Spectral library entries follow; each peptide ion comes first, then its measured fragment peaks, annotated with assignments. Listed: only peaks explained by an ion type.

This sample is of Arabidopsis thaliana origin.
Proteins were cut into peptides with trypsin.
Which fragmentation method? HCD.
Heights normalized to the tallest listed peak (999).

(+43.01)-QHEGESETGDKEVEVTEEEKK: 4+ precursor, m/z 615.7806
172.071 99 b1
187.072 130 int EG
201.124 367 int VT
203.103 104 int ET-CO
229.118 111 int EV
231.098 139 int ET
241.083 86 int EE-H2O
258.145 207 y4-H2O²⁺
259.092 156 int EE
267.109 120 int HE
275.207 282 y2
292.107 106 b2-NH3
309.130 168 b2
322.667 126 y5-H2O²⁺
373.183 122 y6-H2O²⁺
382.191 159 y6²⁺
404.248 100 y3
411.654 93 b7-H2O²⁺
421.144 117 b3-NH3
438.174 201 b3
515.285 139 y4-H2O
533.292 349 y4
607.215 177 b5-NH3
624.241 359 b5
644.329 203 y5-H2O
662.336 573 y5
677.262 276 b12-NH3²⁺
685.777 230 b12²⁺
711.269 194 b6
726.799 216 b13-NH3²⁺
745.374 129 y6-H2O
763.383 999 y6
791.316 233 b14-NH3²⁺
822.307 120 b7-H2O
823.295 222 b7-NH3
840.320 163 b7
862.456 307 y7
941.368 152 b8
991.497 253 y8
1090.564 173 y9
1113.404 252 b10
1219.594 183 y10
Est. probability: 0.90

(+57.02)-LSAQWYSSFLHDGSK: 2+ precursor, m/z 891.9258
147.112 185 y1
159.076 113 int SA
159.090 122 W immonium
200.103 127 int AQ
230.150 251 a2
240.134 741 b2-H2O
253.094 154 int HD
258.145 500 b2
291.167 257 y3
311.171 476 b3-H2O
406.191 275 y4
457.241 512 b4
525.240 160 y5-H2O
543.252 956 y5
643.314 290 b5
656.333 358 y6
803.402 233 y7
977.468 905 y9
1140.529 999 y10
1326.606 846 y11
1437.641 240 y12-NH3
1454.670 183 y12
1525.717 191 y13
1612.726 224 y14
Est. probability: 0.85

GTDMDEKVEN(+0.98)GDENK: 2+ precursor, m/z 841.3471
141.065 218 b2-H2O
147.112 324 y1
159.077 147 b2
217.082 144 int TD
219.080 186 int DM-CO
240.134 326 int EK-H2O
244.129 203 y2-NH3
245.076 186 int DE
247.075 214 int DM
256.092 646 b3-H2O
258.145 120 int EK
261.155 788 y2
274.104 585 b3
357.211 118 int EKV
362.102 221 int DMD
372.189 255 y3-H2O
373.175 123 y3-NH3
390.200 294 y3
417.127 212 int EN(+0.98)GD
472.239 152 int DEKV
502.160 136 b5-H2O
520.172 157 b5
545.224 165 y5-NH3
562.247 747 y5
631.199 160 b6-H2O
649.212 227 b6
660.243 121 y6-NH3
677.274 991 y6
704.808 117 y12²⁺
777.307 218 b7
788.304 481 y7-H2O
806.320 764 y7
858.373 361 b8-H2O
859.360 136 b8-NH3
876.376 623 b8
888.368 201 y8-NH3
905.385 999 y8
1005.414 339 b9
1015.466 122 y9-H2O
1033.482 496 y9
1120.438 165 b10
1162.514 433 y10
1277.542 304 y11
Est. probability: 0.99